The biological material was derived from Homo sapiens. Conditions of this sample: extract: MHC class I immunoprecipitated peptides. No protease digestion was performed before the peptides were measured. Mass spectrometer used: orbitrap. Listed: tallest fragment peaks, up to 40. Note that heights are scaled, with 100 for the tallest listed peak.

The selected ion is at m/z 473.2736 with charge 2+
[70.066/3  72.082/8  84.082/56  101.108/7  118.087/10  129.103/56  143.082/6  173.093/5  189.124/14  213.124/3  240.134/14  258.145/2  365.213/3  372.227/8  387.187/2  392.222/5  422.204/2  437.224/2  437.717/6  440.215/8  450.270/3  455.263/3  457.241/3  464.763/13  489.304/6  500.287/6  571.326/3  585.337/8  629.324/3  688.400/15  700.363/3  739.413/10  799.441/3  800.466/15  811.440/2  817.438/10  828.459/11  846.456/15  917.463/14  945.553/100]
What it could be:
- KEAQKTAAV (prob. 0.99)
Molecular formula: C40H72N12O14; Bond coverage: 6 of 8; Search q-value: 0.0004; Protein match: FHF complex subunit HOOK interacting protein 2A (FHIP2A, Q5W0V3); Protein positions: 372-380; Protein's organism: Homo sapiens; Observed mass: 944.533 Da
Explained peaks: 72.082 -> imm. V | 84.082 -> imm. K-NH3 | 101.108 -> a1 | 118.087 -> y1 | 189.124 -> y2 | 240.134 -> b2-H2O | 258.145 -> b2 | 372.227 -> int KTAA | 440.215 -> b4-NH3 | 457.241 -> b4 | 464.763 -> p-NH3^2+ | 489.304 -> y5 | 585.337 -> b5 | 688.400 -> y7 | 739.413 -> b7-H2O | 800.466 -> a8 | 811.440 -> b8-NH3 | 817.438 -> y8 | 828.459 -> b8